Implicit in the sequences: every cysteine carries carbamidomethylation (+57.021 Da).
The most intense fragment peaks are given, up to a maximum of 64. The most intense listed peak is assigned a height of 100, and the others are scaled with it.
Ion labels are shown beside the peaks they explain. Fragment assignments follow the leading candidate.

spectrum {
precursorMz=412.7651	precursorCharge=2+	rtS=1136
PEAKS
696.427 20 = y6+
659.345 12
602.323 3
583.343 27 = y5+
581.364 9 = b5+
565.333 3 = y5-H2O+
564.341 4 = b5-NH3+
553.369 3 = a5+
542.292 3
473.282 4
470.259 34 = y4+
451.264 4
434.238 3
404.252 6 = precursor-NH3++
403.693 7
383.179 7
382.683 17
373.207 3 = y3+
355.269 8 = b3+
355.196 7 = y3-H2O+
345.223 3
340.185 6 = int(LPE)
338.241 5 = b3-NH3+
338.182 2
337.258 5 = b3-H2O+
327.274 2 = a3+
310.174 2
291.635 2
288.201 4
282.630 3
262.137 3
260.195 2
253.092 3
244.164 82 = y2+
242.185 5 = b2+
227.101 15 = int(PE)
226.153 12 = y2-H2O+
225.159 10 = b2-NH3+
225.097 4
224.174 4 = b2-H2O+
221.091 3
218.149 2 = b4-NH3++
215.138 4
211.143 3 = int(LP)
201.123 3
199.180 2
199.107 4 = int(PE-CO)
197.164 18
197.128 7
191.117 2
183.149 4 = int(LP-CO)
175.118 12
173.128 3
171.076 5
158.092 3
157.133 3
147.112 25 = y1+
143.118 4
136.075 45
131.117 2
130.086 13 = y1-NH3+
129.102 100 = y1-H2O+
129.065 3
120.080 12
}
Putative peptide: KLLPEPK (firm)
Monoisotopic mass: 823.5167 Da
Error: -1.3 ppm
Matched intensity: 66%
Cleavages seen: 6 of 6
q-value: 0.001
Protein match: Titin (Ttn, A2ASS6)
Location: 12725-12731
Organism: Mus musculus
Measured neutral mass: 823.516 Da

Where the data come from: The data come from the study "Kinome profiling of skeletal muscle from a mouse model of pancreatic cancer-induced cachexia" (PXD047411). organism=Mus musculus. The study examines how pancreatic cancer-induced cachexia changes the active kinome of skeletal muscle. Mice received orthotopic pancreatic cancer cells or a sham surgery. Quadriceps muscle was collected when tumour-bearing mice showed cachexia and was profiled by kinase inhibitor bead enrichment and LC-MS/MS. Sample conditions: strain: C57BL/6J; material: quadriceps muscle; extract: multiplexed kinase inhibitor bead enrichment. The digest was prepared with trypsin. Acquisition details: instrument Q Exactive HF, fragmentation HCD.